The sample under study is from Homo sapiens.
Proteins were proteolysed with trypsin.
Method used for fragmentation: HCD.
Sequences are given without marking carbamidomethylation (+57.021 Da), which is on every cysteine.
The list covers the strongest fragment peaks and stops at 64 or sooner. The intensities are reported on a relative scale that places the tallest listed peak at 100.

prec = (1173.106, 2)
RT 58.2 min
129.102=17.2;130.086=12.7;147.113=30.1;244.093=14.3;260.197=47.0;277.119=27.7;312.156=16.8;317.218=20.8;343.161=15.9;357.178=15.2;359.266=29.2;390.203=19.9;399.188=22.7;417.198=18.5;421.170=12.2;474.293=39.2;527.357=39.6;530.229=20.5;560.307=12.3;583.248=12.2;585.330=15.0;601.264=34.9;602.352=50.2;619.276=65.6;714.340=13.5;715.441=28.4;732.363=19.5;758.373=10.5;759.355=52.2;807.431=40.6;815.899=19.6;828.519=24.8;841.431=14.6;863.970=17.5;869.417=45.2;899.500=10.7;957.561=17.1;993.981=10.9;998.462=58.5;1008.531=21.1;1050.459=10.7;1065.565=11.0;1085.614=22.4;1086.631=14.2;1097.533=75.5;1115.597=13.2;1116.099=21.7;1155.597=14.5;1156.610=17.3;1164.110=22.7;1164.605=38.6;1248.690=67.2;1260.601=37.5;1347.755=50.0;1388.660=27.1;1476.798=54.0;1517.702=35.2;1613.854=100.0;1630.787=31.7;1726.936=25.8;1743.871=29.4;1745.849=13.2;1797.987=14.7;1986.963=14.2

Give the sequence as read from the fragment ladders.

A neutral mass of 2344.197 Da follows from the precursor at m/z 1173.106 with charge 2+.

y fragments, read from the C-terminus, starting with one water and one proton (19.018):
y1 147.113: +128.095 = K
y2 260.197: +113.084 = L/I
y3 359.266: +99.069 = V
y4 474.293: +115.027 = D
y5 602.352: +128.059 = Q
y6 715.441: +113.089 = L/I
y7 828.519: +113.078 = L/I
y8 957.561: +129.042 = E
y9 1085.614: +128.053 = Q
y10 1248.690: +163.076 = Y
y11 1347.755: +99.065 = V
y12 1476.798: +129.043 = E
y13 1613.854: +137.056 = H
y14 1726.936: +113.082 = L/I
y15 1797.987: +71.051 = A
From the end of the y ladder to the whole peptide (MH+): 547.22 = an open gap

b series, read from the N-terminus, beginning at a proton (1.007):
b? 417.198: +416.191 = an open gap
b? 619.276: +202.078 = a gap that fits A + M, or D + S, or T + T (order open)
b? 732.363: +113.087 = L/I
b? 869.417: +137.054 = H
b? 998.462: +129.045 = E
b? 1097.533: +99.071 = V
b? 1260.601: +163.068 = Y
b? 1388.660: +128.059 = Q
b? 1517.702: +129.042 = E
b? 1630.787: +113.085 = L/I
b? 1743.871: +113.084 = L/I
b? 1986.963: +243.092 = a gap that fits D + Q, or E + N, or G + W (order open)
From the final b ion to the whole peptide (MH+ minus water): 340.23 = an open gap

From b 417.198, y 1797.987 and the neutral mass: 131.03 = M

Sequence with mass gaps: [416.191]MALHEVYQELLQDVLK. L = Leu or Ile.

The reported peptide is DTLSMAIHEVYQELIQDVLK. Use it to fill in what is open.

416.191: DTLS, 416.191 by calculation
The peptide's calculated mass is 2344.198 Da.

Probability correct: 0.99
Explained peaks: {"129.10": "y1-18", "130.09": "y1-17", "147.11": "y1", "244.09": "int(QD)", "260.20": "y2", "312.16": "b3-18", "343.16": "int(QDV)", "357.18": "int(IQD)", "359.27": "y3", "399.19": "b4-18", "417.20": "b4", "421.17": "int(YQE)", "474.29": "y4", "530.23": "b5-18", "585.33": "y5-17", "601.26": "b6-18", "602.35": "y5", "619.28": "b6", "714.34": "b7-18", "715.44": "y6", "732.36": "b7", "759.36": "b13(2+)", "807.43": "y13(2+)", "815.90": "b14(2+)", "828.52": "y7", "841.43": "a8", "863.97": "y14(2+)", "869.42": "b8", "899.50": "y15(2+)", "957.56": "y8", "993.98": "b17(2+)", "998.46": "b9", "1008.53": "y17(2+)", "1085.61": "y9", "1097.53": "b10", "1115.60": "y19(2+)", "1116.10": "y19(2+) isotope", "1164.11": "precursor-18(2+)", "1164.61": "precursor-17(2+)", "1248.69": "y10", "1260.60": "b11", "1347.76": "y11", "1388.66": "b12", "1476.80": "y12", "1517.70": "b13", "1613.85": "y13", "1630.79": "b14", "1726.94": "y14", "1743.87": "b15", "1797.99": "y15", "1986.96": "b17"}